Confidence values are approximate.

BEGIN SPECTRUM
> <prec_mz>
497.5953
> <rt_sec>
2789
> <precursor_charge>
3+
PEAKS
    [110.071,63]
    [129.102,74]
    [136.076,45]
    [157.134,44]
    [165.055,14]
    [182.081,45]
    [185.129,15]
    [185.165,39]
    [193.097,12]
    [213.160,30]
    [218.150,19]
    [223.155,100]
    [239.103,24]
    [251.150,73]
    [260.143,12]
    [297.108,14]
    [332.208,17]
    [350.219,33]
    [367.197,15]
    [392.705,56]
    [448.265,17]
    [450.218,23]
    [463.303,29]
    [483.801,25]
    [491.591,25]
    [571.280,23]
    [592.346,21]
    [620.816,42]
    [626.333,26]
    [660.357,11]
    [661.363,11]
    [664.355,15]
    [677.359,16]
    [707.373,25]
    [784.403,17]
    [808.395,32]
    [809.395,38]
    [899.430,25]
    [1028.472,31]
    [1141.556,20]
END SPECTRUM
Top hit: HIVLEDGTKMKGY [almost certain, 99%]
Modifications: none; Precursor mass error: +2.8 ppm; Share of listed intensity explained: 72%; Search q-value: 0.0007; Measured neutral mass: 1489.764 Da
Peak annotations:
182.081: y(1)
239.103: y(2)
367.197: y(3)
626.333: y(5)
784.403: y(7)
392.705: y(7)^2+
899.430: y(8)
450.218: y(8)^2+
1028.472: y(9)
1141.556: y(10)
571.280: y(10)^2+
620.816: y(11)^2+
677.359: y(12)^2+
251.150: b(2)
350.219: b(3)
463.303: b(4)
592.346: b(5)
707.373: b(6)
332.208: b(3)-H2O
223.155: a(2)
491.591: precursor-H2O^3+
185.165: internal IV-CO
213.160: internal IV
260.143: internal KM
110.071: immonium H
136.076: immonium Y

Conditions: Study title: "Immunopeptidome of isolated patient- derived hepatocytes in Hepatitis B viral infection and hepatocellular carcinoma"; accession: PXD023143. In terms of species, the sample is from Homo sapiens. Sample details: extract: HLA-I bound peptides (immunoprecipitation). No protease step here; the peptides were measured undigested. Instrument: Orbitrap Fusion Lumos; fragmentation: HCD.